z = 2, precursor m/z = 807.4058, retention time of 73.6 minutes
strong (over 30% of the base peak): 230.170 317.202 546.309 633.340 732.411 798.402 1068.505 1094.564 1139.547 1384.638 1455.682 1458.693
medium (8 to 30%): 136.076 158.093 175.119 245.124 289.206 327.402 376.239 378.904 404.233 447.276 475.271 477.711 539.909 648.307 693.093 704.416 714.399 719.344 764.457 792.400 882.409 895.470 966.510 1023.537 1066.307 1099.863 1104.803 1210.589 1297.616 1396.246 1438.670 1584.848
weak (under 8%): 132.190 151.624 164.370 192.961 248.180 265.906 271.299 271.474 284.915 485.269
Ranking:
1. [+229.1629]-SSAASVYAGAGGSGSR | 0.99
Mods: a TMT 6/10/11-plex tag on the N-terminus; Molecular formula: C63[13C]4H109N20[15N]O25; Error: -2.3 ppm; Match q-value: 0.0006; Species: Homo sapiens
Fragment annotation:
136.076: immonium Y
158.093: y1-NH3
175.119: y1
230.170: tag ion
245.124: y2-NH3
289.206: a1
317.202: b1
376.239: a2
404.233: b2
447.276: a3
475.271: b3
546.309: b4
633.340: b5
648.307: y8
704.416: a6
714.399: b6-H2O
719.344: y9
732.411: b6
798.402: precursor-H2O^2
882.409: y10
895.470: b7
966.510: b8
1023.537: b9
1068.505: y12
1094.564: b10
1139.547: y13
1210.589: y14
1297.616: y15

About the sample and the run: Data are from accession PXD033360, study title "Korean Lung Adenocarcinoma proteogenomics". The biological material was derived from Homo sapiens. Experimental condition: material: lung tissue; clinical group: never-smoker lung adenocarcinoma without EGFR or ALK alteration; extract: tryptic peptides, high-pH reversed-phase fraction, global proteome; fraction: 12. Enzymatic digestion was performed using trypsin. Instrument: Q Exactive; fragmentation: HCD.